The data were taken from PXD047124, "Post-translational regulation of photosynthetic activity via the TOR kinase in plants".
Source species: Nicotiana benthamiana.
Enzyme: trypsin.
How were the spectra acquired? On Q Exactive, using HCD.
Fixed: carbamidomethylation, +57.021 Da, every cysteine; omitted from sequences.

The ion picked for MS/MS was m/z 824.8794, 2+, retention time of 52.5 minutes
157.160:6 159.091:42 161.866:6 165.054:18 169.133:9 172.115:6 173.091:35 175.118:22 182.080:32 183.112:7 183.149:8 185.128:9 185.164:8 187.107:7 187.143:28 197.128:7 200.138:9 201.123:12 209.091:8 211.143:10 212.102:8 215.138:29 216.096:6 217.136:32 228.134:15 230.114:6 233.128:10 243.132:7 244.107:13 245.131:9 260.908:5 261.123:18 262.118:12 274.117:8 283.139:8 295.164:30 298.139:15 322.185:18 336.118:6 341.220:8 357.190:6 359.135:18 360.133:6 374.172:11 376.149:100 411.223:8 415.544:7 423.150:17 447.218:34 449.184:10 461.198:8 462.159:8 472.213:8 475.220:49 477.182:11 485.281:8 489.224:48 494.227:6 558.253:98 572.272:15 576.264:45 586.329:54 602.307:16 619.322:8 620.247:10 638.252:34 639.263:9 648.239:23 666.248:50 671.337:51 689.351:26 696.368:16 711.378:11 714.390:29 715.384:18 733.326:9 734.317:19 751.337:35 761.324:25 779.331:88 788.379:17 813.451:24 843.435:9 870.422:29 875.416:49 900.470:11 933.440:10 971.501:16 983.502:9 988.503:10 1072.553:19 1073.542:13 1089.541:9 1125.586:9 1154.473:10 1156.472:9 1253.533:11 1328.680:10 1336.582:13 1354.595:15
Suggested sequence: SGYDGWIPYDVTIY
Match probability: 0.99
Other candidates: none in contention
Modified residues: none
Formula: C79H105N15O24
Monoisotopic mass: 1647.7457 Da
Precursor error: -0.9 ppm
Order not fixed by the main ion series: S1-D4, G5-W6, P8-D10
Peak annotations: [(159.091, "Imm-W"), (182.080, "y(1)"), (295.164, "y(2)"), (336.118, "int GYD"), (357.190, "int GWI"), (359.135, "int DGW"), (376.149, "int PYD"), (423.150, "b(4)"), (462.159, "b(5)-H2O"), (475.220, "int PYDV"), (576.264, "int PYDVT"), (638.252, "a(6)"), (648.239, "b(6)-H2O"), (666.248, "b(6)"), (689.351, "int PYDVTI"), (751.337, "a(7)"), (761.324, "b(7)-H2O"), (779.331, "b(7)"), (870.422, "y(7)"), (983.502, "y(8)"), (1154.473, "b(10)"), (1253.533, "b(11)"), (1336.582, "b(12)-H2O"), (1354.595, "b(12)")]